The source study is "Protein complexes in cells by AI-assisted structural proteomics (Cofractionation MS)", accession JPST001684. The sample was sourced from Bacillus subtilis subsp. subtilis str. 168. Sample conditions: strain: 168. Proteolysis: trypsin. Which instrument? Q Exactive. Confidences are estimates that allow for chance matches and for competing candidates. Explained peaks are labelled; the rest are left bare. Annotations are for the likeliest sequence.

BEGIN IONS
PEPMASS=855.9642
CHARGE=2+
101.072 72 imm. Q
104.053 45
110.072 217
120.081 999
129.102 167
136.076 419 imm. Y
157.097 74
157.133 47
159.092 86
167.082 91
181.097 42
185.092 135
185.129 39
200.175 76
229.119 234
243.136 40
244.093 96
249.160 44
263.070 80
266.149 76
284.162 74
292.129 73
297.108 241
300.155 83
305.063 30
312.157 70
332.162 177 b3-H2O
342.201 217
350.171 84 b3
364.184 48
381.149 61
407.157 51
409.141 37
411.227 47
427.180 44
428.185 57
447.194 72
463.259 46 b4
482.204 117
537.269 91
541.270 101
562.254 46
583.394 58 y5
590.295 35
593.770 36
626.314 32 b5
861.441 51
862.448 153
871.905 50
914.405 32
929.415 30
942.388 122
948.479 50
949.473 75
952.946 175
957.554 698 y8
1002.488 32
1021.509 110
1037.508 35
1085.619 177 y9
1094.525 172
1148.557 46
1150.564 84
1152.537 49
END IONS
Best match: VSYLYQPYNPAILR(me), probability 35%
Measured neutral mass: 1709.914 Da